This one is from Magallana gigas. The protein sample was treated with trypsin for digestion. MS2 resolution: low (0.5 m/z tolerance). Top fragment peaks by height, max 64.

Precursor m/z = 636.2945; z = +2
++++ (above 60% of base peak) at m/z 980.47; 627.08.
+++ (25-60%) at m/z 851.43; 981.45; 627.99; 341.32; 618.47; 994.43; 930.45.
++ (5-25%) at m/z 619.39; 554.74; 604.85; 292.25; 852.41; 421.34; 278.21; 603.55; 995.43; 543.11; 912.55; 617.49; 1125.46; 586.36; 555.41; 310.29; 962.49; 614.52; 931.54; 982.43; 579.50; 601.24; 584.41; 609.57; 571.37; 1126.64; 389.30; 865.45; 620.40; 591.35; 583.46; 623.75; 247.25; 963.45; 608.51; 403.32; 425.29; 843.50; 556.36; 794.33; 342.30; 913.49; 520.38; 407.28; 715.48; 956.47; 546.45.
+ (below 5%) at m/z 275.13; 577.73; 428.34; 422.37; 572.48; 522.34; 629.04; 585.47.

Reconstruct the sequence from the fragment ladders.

For precursor m/z 636.2945 and charge 2+: neutral mass 1270.574 Da.

Stepping through the y ions from the C-terminus, beginning from water plus a proton (19.018):
y2 278.21: +259.19 = possibly C(+57.02) + V, or K/Q + M
y3 407.28: +129.07 = E
y4 520.38: +113.10 = L/I
y6 794.33: +273.95 = possibly C(+57.02) + N, or H + H
y7 851.43: +57.10 = G
y8 980.47: +129.04 = E
Gap between the last y ion and the whole peptide (MH+): 291.11 = possibly C(+57.02) + M, or K/Q + Y

Stepping through the b ions from the N-terminus, beginning from a proton (1.007):
b2 292.25: +291.24 = possibly C(+57.02) + M, or K/Q + Y
b3 421.34: +129.09 = E
b? 865.45: +444.11 = a gap (residues unknown)
b? 994.43: +128.98 = E
b? 1125.46: +131.03 = M
Step from the final b ion to the whole peptide (MH+ - H2O): 128.11 = K/Q

Reading, N- to C-terminus: <gap 291.24>EG<gap 273.95>LEM(K/Q) (unresolved stretches are given as masses). L stands for leucine or isoleucine, which have the same mass.

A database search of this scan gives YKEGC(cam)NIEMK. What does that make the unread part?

The gap of 291.24 is YK, calculated 291.158.
The gap of 273.95 is C(cam)N, calculated 274.074.
Whole peptide: calculated 1270.569 Da, measured 1270.574.

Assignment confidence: 0.99
Fragment annotation: 275.13 [b2-NH3+], 278.21 [y2+], 292.25 [b2+], 403.32 [b3-H2O+], 407.28 [y3+], 421.34 [b3+], 422.37 [b3+ 13C], 520.38 [y4+], 627.08 [prec-H2O++], 794.33 [y6+], 851.43 [y7+], 852.41 [y7+ 13C], 865.45 [b7+], 962.49 [y8-H2O+], 980.47 [y8+], 981.45 [y8+ 13C], 994.43 [b8+], 995.43 [b8+ 13C], 1125.46 [b9+], 1126.64 [b9+ 13C]